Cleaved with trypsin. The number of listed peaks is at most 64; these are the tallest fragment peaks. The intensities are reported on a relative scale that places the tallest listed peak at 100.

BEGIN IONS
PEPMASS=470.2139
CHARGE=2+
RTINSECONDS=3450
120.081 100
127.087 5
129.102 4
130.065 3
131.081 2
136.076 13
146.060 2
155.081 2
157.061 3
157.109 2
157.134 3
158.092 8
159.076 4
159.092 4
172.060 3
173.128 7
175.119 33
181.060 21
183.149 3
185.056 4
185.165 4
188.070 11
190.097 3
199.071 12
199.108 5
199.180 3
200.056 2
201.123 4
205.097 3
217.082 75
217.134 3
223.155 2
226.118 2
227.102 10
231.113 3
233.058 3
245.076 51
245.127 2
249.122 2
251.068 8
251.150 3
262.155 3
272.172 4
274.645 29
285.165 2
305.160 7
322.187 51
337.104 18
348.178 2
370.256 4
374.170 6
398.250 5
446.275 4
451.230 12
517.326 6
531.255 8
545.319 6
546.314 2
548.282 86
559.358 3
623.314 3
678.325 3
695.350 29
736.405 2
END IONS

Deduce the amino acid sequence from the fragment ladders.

Converting the precursor at m/z 470.2139 (2+) to neutral mass gives 938.413 Da.

y series, reading in from the C-terminus, initial value water plus a proton (19.018):
y1 175.119: +156.101 = R
y2 322.187: +147.068 = F
y3 451.230: +129.043 = E
y4 548.282: +97.052 = P
y5 695.350: +147.068 = F
From the end of the y ladder to the whole peptide (MH+): 244.07 = a gap that fits D + E, or M(+15.99) + P (order open)

Partial sequence: {244.07}FPEFR.

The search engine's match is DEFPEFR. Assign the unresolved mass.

- DE: calculated 244.070, observed 244.07
The whole peptide comes to 938.413 Da, against 938.413 measured.

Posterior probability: 90%
Fragment assignments: 120.081 = Imm-F, 548.282 = y_4, 217.082 = a_2, 245.076 = b_2, 322.187 = y_2, 175.119 = y_1, 274.645 = y_4^2, 695.350 = y_5, 451.230 = y_3, 227.102 = PE internal, 158.092 = y_1-NH3, 531.255 = y_4-NH3, 305.160 = y_2-NH3, 374.170 = EFP internal, 199.108 = PE-CO internal, 678.325 = y_5-NH3, 217.134 = FP-CO internal, 245.127 = FP internal, 157.109 = y_1-H2O, 348.178 = y_5^2